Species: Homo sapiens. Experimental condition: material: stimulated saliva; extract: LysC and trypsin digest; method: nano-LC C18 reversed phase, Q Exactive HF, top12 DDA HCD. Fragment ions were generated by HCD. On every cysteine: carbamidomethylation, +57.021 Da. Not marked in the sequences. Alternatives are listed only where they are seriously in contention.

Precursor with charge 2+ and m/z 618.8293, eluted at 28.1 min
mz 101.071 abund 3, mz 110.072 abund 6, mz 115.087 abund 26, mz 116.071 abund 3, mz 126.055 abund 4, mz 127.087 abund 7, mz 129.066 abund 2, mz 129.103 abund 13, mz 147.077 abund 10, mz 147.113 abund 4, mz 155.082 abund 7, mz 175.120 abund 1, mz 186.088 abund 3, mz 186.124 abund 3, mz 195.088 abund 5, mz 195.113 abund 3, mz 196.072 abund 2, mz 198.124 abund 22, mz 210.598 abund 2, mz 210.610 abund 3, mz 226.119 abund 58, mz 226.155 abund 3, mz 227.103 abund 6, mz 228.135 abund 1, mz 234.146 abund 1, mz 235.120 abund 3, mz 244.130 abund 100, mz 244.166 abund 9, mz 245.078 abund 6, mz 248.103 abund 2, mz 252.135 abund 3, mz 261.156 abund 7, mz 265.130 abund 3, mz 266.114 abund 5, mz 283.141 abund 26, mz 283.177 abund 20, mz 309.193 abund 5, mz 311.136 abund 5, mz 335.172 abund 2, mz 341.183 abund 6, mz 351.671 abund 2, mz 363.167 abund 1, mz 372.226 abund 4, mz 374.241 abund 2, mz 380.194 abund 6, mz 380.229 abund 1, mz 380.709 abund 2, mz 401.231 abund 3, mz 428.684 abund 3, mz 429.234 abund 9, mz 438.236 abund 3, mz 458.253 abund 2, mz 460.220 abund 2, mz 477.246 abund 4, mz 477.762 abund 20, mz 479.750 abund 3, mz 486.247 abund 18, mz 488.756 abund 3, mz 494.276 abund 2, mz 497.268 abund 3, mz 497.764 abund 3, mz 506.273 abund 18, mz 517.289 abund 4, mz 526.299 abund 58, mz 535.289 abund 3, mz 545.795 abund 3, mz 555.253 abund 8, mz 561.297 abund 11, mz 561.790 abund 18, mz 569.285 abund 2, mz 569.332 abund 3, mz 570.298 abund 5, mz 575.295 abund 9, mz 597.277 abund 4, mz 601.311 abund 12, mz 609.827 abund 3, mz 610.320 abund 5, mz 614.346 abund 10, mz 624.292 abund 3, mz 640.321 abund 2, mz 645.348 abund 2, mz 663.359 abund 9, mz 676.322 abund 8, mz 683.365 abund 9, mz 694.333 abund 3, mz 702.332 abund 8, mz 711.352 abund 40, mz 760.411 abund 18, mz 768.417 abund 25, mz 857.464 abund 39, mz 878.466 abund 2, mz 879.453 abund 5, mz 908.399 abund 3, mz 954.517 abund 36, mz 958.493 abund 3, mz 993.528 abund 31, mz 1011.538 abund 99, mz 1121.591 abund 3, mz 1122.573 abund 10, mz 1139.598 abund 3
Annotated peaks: 101.07 imm. Q | 110.07 imm. H | 127.09 internal GP-CO | 129.07 y1-H2O | 147.08 y1 | 155.08 internal GP | 186.09 internal QG | 186.12 internal GK | 195.11 internal PP | 198.12 a2 | 226.12 b2 | 226.16 internal KP | 227.10 y2-NH3 | 235.12 internal PH | 244.13 y2 | 252.14 internal GPP | 265.13 b3-H2O | 266.11 b3-NH3 | 283.14 b3 | 283.18 internal PGK | 363.17 b4-NH3 | 372.23 y3 | 380.19 b4 | 380.23 internal PGKP | 380.71 y7++ | 429.23 y8++ | 460.22 b5-NH3 | 477.25 b5 | 477.76 y9++ | 486.25 internal PPHPG | 488.76 b10-NH3++ | 497.27 b10++ | 497.76 y10-NH3++ | 506.27 y10++ | 517.29 internal PHPGK | 526.30 y5 | 545.80 b11++ | 561.79 y11-NH3++ | 570.30 y11++ | 609.83 precursor-H2O++ | 610.32 precursor-NH3++ | 614.35 internal PPHPGK | 663.36 y6 | 683.37 a7 | 694.33 b7-NH3 | 711.35 b7 | 760.41 y7 | 857.46 y8 | 954.52 y9 | 993.53 b10 | 1011.54 y10 | 1122.57 y11-NH3 | 1139.60 y11
Proposed peptide: PQGPPPHPGKPQ (secure, 99%)
Elemental formula: C56H85N17O15 | Calculated monoisotopic mass: 1235.6411 Da | Mass error: +2.4 ppm | From protein: Basic salivary proline-rich protein 3 (PRB3, Q04118) | Location: 278-289 | Species: Homo sapiens